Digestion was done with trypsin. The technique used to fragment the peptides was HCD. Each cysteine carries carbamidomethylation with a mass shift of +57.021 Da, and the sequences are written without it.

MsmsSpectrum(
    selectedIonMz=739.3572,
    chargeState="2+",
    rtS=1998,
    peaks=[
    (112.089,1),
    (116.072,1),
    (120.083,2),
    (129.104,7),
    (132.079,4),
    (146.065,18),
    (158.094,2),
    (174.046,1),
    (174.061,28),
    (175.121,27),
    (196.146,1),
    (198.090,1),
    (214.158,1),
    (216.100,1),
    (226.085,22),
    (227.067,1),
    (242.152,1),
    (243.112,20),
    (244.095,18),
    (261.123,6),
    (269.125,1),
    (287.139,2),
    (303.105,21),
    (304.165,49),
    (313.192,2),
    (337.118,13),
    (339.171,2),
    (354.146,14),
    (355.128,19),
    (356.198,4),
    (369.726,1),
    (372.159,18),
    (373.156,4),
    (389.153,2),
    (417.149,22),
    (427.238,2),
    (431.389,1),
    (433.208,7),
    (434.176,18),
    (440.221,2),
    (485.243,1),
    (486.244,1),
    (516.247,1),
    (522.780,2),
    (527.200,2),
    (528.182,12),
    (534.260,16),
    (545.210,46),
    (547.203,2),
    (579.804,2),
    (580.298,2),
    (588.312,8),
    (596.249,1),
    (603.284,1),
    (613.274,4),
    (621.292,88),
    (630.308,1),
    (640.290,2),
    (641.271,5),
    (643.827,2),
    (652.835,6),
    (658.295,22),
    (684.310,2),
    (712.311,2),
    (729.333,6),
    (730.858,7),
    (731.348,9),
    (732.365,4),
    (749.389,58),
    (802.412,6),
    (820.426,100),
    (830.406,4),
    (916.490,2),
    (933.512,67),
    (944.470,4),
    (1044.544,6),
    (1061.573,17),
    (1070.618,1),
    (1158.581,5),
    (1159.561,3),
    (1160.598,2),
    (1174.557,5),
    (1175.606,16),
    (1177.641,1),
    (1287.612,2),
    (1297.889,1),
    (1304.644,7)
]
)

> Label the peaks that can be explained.
112.09 → Imm-R-NH3
146.07 → a(1)
158.09 → y(1)-NH3
174.06 → b(1)
175.12 → y(1)
214.16 → QL-CO internal
216.10 → EN-CO internal
226.09 → EN-H2O internal
242.15 → QL internal
243.11 → NQ internal
244.10 → EN internal
287.14 → y(2)-NH3
303.11 → b(2)
304.17 → y(2)
313.19 → QLA internal
356.20 → NQL internal
389.15 → a(3)
417.15 → b(3)
427.24 → NQLA internal
433.21 → y(3)
485.24 → ENQL internal
516.25 → y(4)-H2O
522.78 → y(9)-NH3++
527.20 → b(4)-H2O
528.18 → b(4)-NH3
534.26 → y(4)
545.21 → b(4)
579.80 → y(10)-NH3++
588.31 → y(10)++
603.28 → y(5)-H2O
621.29 → y(5)
640.29 → b(5)-H2O
641.27 → b(5)-NH3
643.83 → y(11)-H2O++
652.84 → y(11)++
658.30 → b(5)
712.31 → b(6)-NH3
729.33 → b(6)
732.37 → y(6)-NH3
749.39 → y(6)
802.41 → y(7)-H2O
820.43 → y(7)
916.49 → y(8)-NH3
933.51 → y(8)
944.47 → b(8)
1044.54 → y(9)-NH3
1061.57 → y(9)
1158.58 → y(10)-NH3
1174.56 → b(10)
1175.61 → y(10)

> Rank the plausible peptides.
  (+42.01)-MENQLAKSTEER [firm, 99%]